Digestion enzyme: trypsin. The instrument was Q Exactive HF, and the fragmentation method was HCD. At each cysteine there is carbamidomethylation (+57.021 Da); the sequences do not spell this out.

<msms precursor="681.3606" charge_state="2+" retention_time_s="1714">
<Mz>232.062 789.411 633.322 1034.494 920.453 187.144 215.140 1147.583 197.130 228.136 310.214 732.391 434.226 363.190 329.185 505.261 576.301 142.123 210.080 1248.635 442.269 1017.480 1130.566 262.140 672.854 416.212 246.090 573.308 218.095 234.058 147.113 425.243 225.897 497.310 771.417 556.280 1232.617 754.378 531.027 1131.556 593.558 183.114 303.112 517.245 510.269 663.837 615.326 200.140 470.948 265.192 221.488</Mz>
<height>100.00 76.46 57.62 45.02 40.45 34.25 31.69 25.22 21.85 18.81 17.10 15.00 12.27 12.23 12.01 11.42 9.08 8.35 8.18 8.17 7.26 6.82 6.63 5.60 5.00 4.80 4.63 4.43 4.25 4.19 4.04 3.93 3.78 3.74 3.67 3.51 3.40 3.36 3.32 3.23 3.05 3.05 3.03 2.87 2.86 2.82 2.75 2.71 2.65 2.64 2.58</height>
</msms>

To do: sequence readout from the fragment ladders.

With m/z 681.3606 and charge 2+, the precursor has a neutral mass of 1360.707 Da.

The y series is read from the C-terminus and starts from water plus a proton (19.018):
y1 147.113: +128.095 = K
y2 262.140: +115.027 = D
y3 363.190: +101.050 = T
y4 434.226: +71.036 = A
y5 505.261: +71.035 = A
y6 576.301: +71.040 = A
y7 633.322: +57.021 = G
y8 732.391: +99.069 = V
y9 789.411: +57.020 = G
y10 920.453: +131.042 = M
y11 1034.494: +114.041 = N
y12 1147.583: +113.089 = L/I
y13 1248.635: +101.052 = T
MH+ exceeds the last y ion by 113.08, corresponding to L/I

Series: b; read from: N-terminus; start: a proton (1.007):
b2 215.140: +214.133 = possibly L/I + T (order not shown)
b4 442.269: +227.129 = possibly A + R, or L/I + N, or Q + V (order not shown)
b5 573.308: +131.039 = M

The peptide matched here is ITLNMGVGAAATDK; its mass is calculated as 1360.702 Da. Note that the steps do not separate L from I.

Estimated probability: 99%
Assigned peaks:
147.113: y1
187.144: a2
197.130: b2-18
200.140: internal LN-28
215.140: b2
218.095: internal NM-28
228.136: internal LN
246.090: internal NM
262.140: y2
303.112: internal NMG
310.214: b3-18
329.185: internal TLN
363.190: y3
416.212: y4-18
425.243: b4-17
434.226: y4
442.269: b4
505.261: y5
556.280: b5-17
573.308: b5
576.301: y6
633.322: y7
672.854: p-17^2
732.391: y8
789.411: y9
920.453: y10
1017.480: y11-17
1034.494: y11
1147.583: y12
1248.635: y13